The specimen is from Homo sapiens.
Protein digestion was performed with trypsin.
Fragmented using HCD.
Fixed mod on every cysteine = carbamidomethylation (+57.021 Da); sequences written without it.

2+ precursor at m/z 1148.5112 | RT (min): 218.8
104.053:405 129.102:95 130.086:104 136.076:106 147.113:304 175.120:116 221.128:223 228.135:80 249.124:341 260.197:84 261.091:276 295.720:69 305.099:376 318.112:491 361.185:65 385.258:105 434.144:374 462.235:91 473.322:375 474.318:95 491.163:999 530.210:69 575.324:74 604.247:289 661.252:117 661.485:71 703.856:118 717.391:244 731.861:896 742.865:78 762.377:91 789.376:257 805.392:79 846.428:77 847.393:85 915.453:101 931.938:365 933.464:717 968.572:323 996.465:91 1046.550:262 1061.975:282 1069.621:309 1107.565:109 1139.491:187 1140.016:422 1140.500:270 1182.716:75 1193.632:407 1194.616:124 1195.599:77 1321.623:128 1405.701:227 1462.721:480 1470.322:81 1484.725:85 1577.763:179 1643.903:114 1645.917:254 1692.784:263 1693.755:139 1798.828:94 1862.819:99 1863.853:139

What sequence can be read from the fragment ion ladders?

Precursor at m/z 1148.5112 and 2+, hence neutral mass 2295.008 Da.

y series (read from the C-terminus; start 19.018, water plus a proton):
y1 147.113: +128.095 = K
y2 260.197: +113.084 = L/I
y4 473.322: +213.125 = tentatively G + R, or N + V, order unknown
y6 717.391: +244.069 = tentatively D + E, or M(+15.99) + P, order unknown
y7 846.428: +129.037 = E
y8 933.464: +87.036 = S
y9 1046.550: +113.086 = L/I
y10 1193.632: +147.082 = F
y12 1405.701: +212.069 = tentatively D + P, order unknown
y13 1462.721: +57.020 = G
y14 1577.763: +115.042 = D
y15 1692.784: +115.021 = D
Going from the last y ion to the whole peptide (MH+): 603.23 = residues left unassigned

b-ion series, N-terminus onward, starting at 1.007 (a proton):
b? 305.099: +304.092 = residues left unassigned
b? 434.144: +129.045 = E
b? 491.163: +57.019 = G
b? 604.247: +113.084 = L/I

These steps get as far as [304.092 Da]EGLDDG[212.069 Da]FLSE[244.069 Da][213.125 Da]LK, leaving the gaps open. L = Leu or Ile.

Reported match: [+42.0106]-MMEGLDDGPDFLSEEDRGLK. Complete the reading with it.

304.092 Da is [+42.0106]-MM, whose residues add up to 304.092.
212.069 Da is PD, whose residues add up to 212.080.
244.069 Da is ED, whose residues add up to 244.070.
213.125 Da is RG, whose residues add up to 213.123.
Peptide mass: 2295.004 Da (calculated).

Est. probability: 0.99
Assigned peaks:
M immonium	104.053
y1-H2O+	129.102
y1-NH3+	130.086
y1+	147.113
y2+	260.197
ME internal	261.091
b2+	305.099
MEG internal	318.112
b3+	434.144
y4+	473.322
b4+	491.163
b5+	604.247
y6+	717.391
y13++	731.861
y14++	789.376
y7+	846.428
y8-H2O+	915.453
y17++	931.938
y8+	933.464
y18++	996.465
y9+	1046.550
y19++	1061.975
precursor-H2O++	1139.491
y10+	1193.632
y12+	1405.701
y13+	1462.721
y14+	1577.763
y15+	1692.784